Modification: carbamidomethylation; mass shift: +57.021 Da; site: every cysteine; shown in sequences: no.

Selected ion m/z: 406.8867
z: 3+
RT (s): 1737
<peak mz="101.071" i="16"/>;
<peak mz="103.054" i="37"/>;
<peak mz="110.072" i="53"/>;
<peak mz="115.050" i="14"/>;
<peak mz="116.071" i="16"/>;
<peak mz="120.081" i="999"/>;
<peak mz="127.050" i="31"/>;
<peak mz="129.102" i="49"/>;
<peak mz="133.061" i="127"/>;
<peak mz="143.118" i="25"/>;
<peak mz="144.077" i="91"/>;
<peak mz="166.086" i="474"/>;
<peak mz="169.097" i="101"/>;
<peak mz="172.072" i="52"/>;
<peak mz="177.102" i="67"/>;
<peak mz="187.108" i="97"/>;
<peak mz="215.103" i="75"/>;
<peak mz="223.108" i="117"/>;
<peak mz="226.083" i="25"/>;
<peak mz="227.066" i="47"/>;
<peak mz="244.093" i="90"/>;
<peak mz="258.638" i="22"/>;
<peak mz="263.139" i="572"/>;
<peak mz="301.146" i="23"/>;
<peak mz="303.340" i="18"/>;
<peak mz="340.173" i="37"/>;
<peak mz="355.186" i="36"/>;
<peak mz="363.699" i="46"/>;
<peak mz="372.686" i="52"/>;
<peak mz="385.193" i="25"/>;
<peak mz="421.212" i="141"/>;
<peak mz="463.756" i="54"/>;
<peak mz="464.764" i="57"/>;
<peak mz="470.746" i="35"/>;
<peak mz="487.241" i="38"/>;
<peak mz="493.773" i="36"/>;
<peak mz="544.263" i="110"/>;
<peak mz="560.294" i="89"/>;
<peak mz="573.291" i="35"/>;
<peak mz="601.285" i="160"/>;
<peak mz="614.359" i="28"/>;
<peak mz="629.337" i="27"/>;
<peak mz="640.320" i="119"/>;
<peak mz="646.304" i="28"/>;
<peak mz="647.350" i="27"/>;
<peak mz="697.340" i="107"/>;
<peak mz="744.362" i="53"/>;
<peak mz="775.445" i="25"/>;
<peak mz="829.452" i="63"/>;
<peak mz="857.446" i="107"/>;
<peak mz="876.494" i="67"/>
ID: VDQTKRDLPF
Est. probability: 99%
Theoretical neutral mass: 1217.6404 Da
Mass error: -1.8 ppm
Cleavages seen: 7 of 9
Residues whose order the peaks leave open: R6-L8
Ion assignments:
* 120.081 = imm F
* 263.139 = y2
* 166.086 = y1
* 187.108 = a2
* 244.093 = internal-DQ
* 560.294 = y9^2+
* 215.103 = b2
* 876.494 = y7
* 493.773 = y8-H2O^2+
* 647.350 = y5
* 629.337 = y5-H2O
* 775.445 = y6
* 101.071 = imm Q

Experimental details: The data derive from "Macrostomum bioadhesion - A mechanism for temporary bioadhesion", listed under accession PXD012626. Sample source (organism): Macrostomum lignano. Proteins were proteolysed with chymotrypsin. Acquisition details: instrument Q Exactive, fragmentation HCD.